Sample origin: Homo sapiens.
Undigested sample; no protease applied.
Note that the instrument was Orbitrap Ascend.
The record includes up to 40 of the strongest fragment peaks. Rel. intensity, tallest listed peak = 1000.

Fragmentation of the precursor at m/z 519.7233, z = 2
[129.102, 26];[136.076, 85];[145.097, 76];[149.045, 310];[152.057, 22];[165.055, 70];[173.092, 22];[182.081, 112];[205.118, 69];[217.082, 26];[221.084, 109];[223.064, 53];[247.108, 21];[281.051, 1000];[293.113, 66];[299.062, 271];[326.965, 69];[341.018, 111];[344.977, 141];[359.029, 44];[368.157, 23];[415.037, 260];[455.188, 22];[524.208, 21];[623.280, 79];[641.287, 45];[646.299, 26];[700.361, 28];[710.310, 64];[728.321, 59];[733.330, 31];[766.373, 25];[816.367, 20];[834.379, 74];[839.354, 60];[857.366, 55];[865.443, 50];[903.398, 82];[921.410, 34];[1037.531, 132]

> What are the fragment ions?
y(1) +Y = 182.081; b(3) +TEH = 368.157; b(4) +S = 455.188; b(6) +SV = 641.287; b(7) +S = 728.321; b(8) +E = 857.366; y(2)-18 = 293.113; b(5)-18 = 524.208; b(6)-18 = 623.280; b(7)-18 = 710.310; b(8)-18 = 839.354; immonium Y = 136.076

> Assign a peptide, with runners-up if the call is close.
TEHSSVSEY [99%]

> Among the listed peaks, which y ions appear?
y1.

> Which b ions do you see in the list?
b3, b4, b6, b7 and b8.

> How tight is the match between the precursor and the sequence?
Since the calculated m/z is 519.7224, the error works out to +1.8 ppm.